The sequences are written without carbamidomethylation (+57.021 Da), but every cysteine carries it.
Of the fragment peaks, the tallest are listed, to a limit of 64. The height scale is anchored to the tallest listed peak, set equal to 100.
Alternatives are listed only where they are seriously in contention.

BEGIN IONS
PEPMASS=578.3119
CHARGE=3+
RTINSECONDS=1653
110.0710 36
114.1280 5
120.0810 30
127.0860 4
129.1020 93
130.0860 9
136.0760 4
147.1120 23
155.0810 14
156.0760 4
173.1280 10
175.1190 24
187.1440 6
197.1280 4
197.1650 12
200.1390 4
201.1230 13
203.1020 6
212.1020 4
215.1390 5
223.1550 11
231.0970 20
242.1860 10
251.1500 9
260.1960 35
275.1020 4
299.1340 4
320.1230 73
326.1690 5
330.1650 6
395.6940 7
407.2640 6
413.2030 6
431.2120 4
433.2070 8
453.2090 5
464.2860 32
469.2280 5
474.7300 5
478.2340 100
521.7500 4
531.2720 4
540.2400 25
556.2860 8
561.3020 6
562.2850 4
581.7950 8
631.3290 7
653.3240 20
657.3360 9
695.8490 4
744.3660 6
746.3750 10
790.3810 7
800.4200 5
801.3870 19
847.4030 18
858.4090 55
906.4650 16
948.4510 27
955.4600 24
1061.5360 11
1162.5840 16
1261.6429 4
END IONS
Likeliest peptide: KITEVTLTGHISYDR (prob. 99%)
Precursor mass error: -1.0 ppm | Share of listed intensity explained: 27% | Backbone bonds with an ion: 12 of 14 | Measured neutral mass: 1731.914 Da
Marked peaks: 175.1190: y1; 453.2090: y3; 540.2400: y4; 653.3240: y5; 790.3810: y6; 395.6940: y6 2+; 847.4030: y7; 948.4510: y8; 474.7300: y8 2+; 1061.5360: y9; 531.2720: y9 2+; 1162.5840: y10; 581.7950: y10 2+; 1261.6429: y11; 631.3290: y11 2+; 695.8490: y12 2+; 746.3750: y13 2+; 242.1860: b2; 330.1650: int TEV; 431.2120: int TEVT; 110.0710: imm(H); 136.0760: imm(Y)
Apparently also in the isolation window: LSPGGSTAFYR, charge 2, m/z 578.29; its peaks: 201.1230: b2; 556.2860: y4; 657.3360: y5; 744.3660: y6; 801.3870: y7; 858.4090: y8; 955.4600: y9

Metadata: Digest: trypsin. Data were collected on Q Exactive HF-X.